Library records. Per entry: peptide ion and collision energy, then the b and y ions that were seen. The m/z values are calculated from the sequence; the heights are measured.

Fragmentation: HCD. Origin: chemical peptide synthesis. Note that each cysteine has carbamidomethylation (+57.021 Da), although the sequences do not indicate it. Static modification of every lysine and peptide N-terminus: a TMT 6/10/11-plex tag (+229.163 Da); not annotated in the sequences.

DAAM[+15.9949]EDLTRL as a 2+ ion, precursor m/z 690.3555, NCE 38
[132.102,3.0] (y(1)+), [288.203,13.0] (y(2)+), [345.197,68.0] (b(1)+), [389.251,42.0] (y(3)+), [416.234,29.0] (b(2)+),
[487.271,38.0] (b(3)+), [502.335,100.0] (y(4)+), [617.362,20.0] (y(5)+), [624.808,11.0] (b(9)++), [634.307,51.0] (b(4)+),
[746.404,10.0] (y(6)+), [763.349,4.0] (b(5)+), [878.376,21.0] (b(6)+), [991.460,4.0] (b(7)+), [1035.514,3.0] (y(9)+),
[1092.508,2.0] (b(8)+)

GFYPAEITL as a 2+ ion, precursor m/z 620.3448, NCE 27
[132.102,3.0] (y(1)+), [233.150,52.0] (y(2)+), [346.234,3.0] (y(3)+), [434.260,2.0] (b(2)+), [597.323,33.0] (b(3)+),
[765.413,21.0] (b(5)+), [894.456,100.0] (b(6)+), [1007.540,41.0] (b(7)+)

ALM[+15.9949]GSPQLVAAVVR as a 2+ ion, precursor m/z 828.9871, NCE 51
[175.119,74.0] (y(1)+), [274.187,10.0] (y(2)+), [301.207,100.0] (b(1)+), [373.256,6.0] (y(3)+), [414.291,39.0] (b(2)+),
[444.293,8.0] (y(4)+), [515.330,10.0] (y(5)+), [561.327,5.0] (b(3)+), [614.398,8.0] (y(6)+), [618.348,5.0] (b(4)+),
[705.380,14.0] (b(5)+), [727.482,4.0] (y(7)+), [855.541,1.0] (y(8)+), [930.492,4.0] (b(7)+), [952.594,13.0] (y(9)+),
[1039.626,2.0] (y(10)+), [1096.647,6.0] (y(11)+)

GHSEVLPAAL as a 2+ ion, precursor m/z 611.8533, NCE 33
[132.102,4.0] (y(1)+), [203.139,13.0] (y(2)+), [274.176,5.0] (y(3)+), [370.200,94.0] (b(5)++), [371.229,71.0] (y(4)+),
[424.251,5.0] (b(2)+), [426.742,54.0] (b(6)++), [475.269,32.0] (b(7)++), [484.313,5.0] (y(5)+), [510.787,20.0] (b(8)++),
[511.283,12.0] (b(3)+), [546.306,4.0] (b(9)++), [640.325,24.0] (b(4)+), [739.394,61.0] (b(5)+), [852.478,100.0] (b(6)+),
[1020.568,3.0] (b(8)+), [1091.605,1.0] (b(9)+)

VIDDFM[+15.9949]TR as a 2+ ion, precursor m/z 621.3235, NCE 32
[175.119,21.0] (y(1)+), [276.167,8.0] (y(2)+), [329.239,36.0] (b(1)+), [442.323,10.0] (b(2)+), [570.270,44.0] (y(4)+),
[672.377,100.0] (b(4)+), [685.297,22.0] (y(5)+), [800.324,6.0] (y(6)+), [819.445,24.0] (b(5)+), [913.408,12.0] (y(7)+),
[966.480,9.0] (b(6)+), [1067.528,3.0] (b(7)+)

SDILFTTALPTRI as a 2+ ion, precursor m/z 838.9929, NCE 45
[288.203,4.0] (y(2)+), [317.202,10.0] (b(1)+), [432.229,100.0] (b(2)+), [486.303,12.0] (y(4)+), [545.313,33.0] (b(3)+),
[599.388,3.0] (y(5)+), [658.397,42.0] (b(4)+), [670.425,2.0] (y(6)+), [771.472,2.0] (y(7)+), [805.466,12.0] (b(5)+),
[872.520,2.0] (y(8)+), [906.513,8.0] (b(6)+), [1007.561,3.0] (b(7)+), [1019.588,6.0] (y(9)+), [1078.598,2.0] (b(8)+),
[1132.672,7.0] (y(10)+), [1245.757,4.0] (y(11)+)

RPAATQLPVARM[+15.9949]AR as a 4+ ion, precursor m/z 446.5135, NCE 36
[175.119,21.0] (y(1)+), [193.639,11.0] (b(1)++), [246.156,11.0] (y(2)+), [277.684,4.0] (b(3)++), [313.203,3.0] (b(4)++),
[363.727,11.0] (b(5)++), [386.271,4.0] (b(1)+), [393.191,1.0] (y(3)+), [408.729,8.0] (y(7)++), [427.756,100.0] (b(6)++),
[464.288,7.0] (b(11)+++), [465.271,4.0] (y(8)++), [484.298,72.0] (b(7)++), [513.299,1.0] (b(12)+++), [529.300,4.0] (y(9)++),
[532.824,6.0] (b(8)++), [536.978,3.0] (b(13)+++), [579.824,4.0] (y(10)++), [582.359,12.0] (b(9)++), [615.343,2.0] (y(11)++),
[617.877,12.0] (b(10)++), [699.388,3.0] (y(13)++), [726.446,3.0] (b(5)+), [854.505,9.0] (b(6)+), [967.589,6.0] (b(7)+)

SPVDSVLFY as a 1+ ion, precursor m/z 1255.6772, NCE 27
[317.202,14.0] (b(1)+), [513.323,11.0] (b(3)+), [628.350,79.0] (b(4)+), [715.382,25.0] (b(5)+), [814.451,73.0] (b(6)+),
[927.535,100.0] (b(7)+), [939.482,13.0] (y(8)+), [1074.603,82.0] (b(8)+)